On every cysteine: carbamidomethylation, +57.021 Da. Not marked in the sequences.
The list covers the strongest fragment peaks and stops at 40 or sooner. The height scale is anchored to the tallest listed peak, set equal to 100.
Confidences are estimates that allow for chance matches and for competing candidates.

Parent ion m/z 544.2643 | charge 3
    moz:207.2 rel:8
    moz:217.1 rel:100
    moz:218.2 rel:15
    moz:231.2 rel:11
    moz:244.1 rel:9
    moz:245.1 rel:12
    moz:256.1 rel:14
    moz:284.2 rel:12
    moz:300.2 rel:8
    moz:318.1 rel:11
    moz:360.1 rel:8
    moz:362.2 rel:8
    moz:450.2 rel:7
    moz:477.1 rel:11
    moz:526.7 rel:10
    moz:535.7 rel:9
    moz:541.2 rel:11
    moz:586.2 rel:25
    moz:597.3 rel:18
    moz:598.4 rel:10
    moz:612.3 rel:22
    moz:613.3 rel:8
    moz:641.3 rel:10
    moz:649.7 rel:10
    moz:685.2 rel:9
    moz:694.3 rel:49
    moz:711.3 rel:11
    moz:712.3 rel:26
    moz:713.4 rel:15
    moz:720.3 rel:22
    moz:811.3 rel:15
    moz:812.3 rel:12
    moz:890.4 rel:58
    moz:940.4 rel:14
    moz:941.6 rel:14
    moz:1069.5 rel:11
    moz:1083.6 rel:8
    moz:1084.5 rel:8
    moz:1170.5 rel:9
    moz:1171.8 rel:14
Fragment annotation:
* 217.1 = a2
* 245.1 = b2
* 450.2 = y3
* 535.7 = y8++
* 586.2 = y9++
* 597.3 = y4
* 598.4 = y4 iso1
* 641.3 = y10-H2O++
* 694.3 = y11++
* 712.3 = y5
* 713.4 = y5 iso1
* 720.3 = b12-NH3++ or b12-H2O++
* 811.3 = y6
* 940.4 = y7
* 1069.5 = y8
* 1170.5 = y9
Putative IDs:
1. MISETEEVDFFKR: 0.99
Formula: C72H111N17O24S; Monoisotopic mass: 1629.7709 Da; Error: +0.1 ppm; Neutral mass: 1629.771 Da; Order not shown by the fragments: M1-I2, S3-E4, F11-R13

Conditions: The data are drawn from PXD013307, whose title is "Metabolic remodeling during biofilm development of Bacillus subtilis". This sample is of Bacillus subtilis subsp. subtilis NCIB 3610 = ATCC 6051 = DSM 10 origin. Sample conditions: strain: NCIB 3610; material: pellicle biofilm cells; time: 32 h. enzyme=trypsin. These are HCD spectra. Low-resolution MS/MS; allow 0.5 m/z on fragment masses.